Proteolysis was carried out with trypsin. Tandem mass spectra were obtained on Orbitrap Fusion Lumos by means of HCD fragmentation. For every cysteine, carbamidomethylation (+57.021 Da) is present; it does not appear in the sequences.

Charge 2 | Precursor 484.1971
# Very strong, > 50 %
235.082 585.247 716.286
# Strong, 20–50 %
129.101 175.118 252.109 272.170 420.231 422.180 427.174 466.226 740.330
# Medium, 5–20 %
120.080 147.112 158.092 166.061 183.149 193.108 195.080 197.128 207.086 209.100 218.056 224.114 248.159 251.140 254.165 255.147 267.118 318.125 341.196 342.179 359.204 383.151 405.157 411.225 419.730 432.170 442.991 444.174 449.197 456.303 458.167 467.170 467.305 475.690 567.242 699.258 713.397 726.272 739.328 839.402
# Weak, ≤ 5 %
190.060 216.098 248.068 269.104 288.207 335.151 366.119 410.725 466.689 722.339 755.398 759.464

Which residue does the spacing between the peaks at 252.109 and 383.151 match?
The gap is 131.042, which matches methionine (M), residue mass 131.040.

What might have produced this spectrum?
NHMYSCR, 99%

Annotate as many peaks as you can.
y(1) 175.118; y(2) 335.151; y(3) 422.180; y(4) 585.247; y(5) 716.286; y(6)(2+) 427.174; b(2) 252.109; b(3) 383.151; y(1)-17 158.092; y(2)-17 318.125; y(3)-17 405.157; y(4)-18 567.242; y(5)-17 699.258; b(2)-17 235.082; b(3)-17 366.119; a(2) 224.114; p-17(2+) 475.690; internal-SC 248.068; internal-HMY 432.170

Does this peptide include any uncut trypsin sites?
Count: 0.

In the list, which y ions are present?
y1, y2, y3, y4, y5 and y6.